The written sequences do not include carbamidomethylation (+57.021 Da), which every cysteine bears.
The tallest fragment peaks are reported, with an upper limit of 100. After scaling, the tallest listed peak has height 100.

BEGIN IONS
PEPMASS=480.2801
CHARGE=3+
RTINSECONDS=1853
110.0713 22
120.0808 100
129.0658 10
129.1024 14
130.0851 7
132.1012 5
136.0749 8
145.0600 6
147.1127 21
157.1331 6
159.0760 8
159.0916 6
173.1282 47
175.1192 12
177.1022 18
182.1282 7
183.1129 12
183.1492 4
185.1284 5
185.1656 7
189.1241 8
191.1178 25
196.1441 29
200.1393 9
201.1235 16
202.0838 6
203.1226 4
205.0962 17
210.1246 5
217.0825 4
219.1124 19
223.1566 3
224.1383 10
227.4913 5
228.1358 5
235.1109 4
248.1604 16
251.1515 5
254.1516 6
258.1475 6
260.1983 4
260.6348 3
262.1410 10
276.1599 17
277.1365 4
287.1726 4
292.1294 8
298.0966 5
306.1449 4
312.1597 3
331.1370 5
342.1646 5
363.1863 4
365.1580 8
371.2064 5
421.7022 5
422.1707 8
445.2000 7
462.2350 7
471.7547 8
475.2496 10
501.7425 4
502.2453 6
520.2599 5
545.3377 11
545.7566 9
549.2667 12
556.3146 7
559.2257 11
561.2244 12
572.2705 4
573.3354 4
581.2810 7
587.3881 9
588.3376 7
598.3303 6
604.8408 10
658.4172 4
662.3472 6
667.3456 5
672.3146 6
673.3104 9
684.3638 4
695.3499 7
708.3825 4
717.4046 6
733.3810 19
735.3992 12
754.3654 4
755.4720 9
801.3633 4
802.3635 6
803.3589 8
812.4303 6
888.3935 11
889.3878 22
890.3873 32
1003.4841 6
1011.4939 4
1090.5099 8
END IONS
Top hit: LKAENQPIGDILK (confidence 90%)
Monoisotopic mass: 1437.8191 Da
Precursor error: -0.5 ppm
Bond coverage: 6 of 12
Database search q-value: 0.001
Organism: Bos taurus
Precursor neutral mass: 1437.818 Da
Annotation: 147.1127 [y1], 260.1983 [y2], 545.3377 [y5], 658.4172 [y6], 755.4720 [y7], 556.3146 [b5], 684.3638 [b6], 129.1024 [y1-18], 130.0851 [y1-17], 667.3456 [b6-17]

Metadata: The sample derives from Bos taurus. Sample details: strain: Holstein; material: rumen epithelium. Proteolytic enzyme: trypsin. Note that the data were acquired on Q Exactive HF with HCD fragmentation.